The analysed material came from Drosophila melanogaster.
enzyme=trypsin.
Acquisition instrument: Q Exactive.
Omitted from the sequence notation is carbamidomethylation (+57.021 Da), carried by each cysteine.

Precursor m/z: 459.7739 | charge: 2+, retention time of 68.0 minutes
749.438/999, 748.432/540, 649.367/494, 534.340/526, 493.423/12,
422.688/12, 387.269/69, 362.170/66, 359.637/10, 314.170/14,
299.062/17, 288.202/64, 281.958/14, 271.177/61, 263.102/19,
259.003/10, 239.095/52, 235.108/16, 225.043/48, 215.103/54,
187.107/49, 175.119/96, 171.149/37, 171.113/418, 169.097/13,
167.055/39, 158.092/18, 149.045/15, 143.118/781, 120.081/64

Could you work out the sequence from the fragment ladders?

At charge 2+, a precursor m/z of 459.7739 gives a neutral mass of 917.533 Da.

y series, read from the C-terminus, starting from water plus a proton (19.018):
y1 175.119: +156.101 = R
y2 288.202: +113.083 = L/I
y3 387.269: +99.067 = V
y4 534.340: +147.071 = F
y5 649.367: +115.027 = D
y6 748.432: +99.065 = V
The gap from the last y ion to the whole peptide (MH+) is 170.11, which corresponds to a gap, perhaps A + V, or G + L/I

What the steps support is <gap 170.11>VDFVLR; they leave the rest open. L = Leu or Ile.

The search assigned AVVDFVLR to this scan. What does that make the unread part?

The gap of 170.11 is AV, calculated 170.106.
Total: 917.533 Da calculated, 917.533 Da from the precursor.

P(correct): 0.99
Matched peaks:
  120.081 imm(F)
  143.118 a2
  158.092 y1-NH3
  171.113 b2
  175.119 y1
  187.107 int(VD-CO)
  215.103 int(VD)
  235.108 int(DF-CO)
  263.102 int(DF)
  271.177 y2-NH3
  288.202 y2
  314.170 int(VVD)
  362.170 int(VDF)
  387.269 y3
  534.340 y4
  649.367 y5
  748.432 y6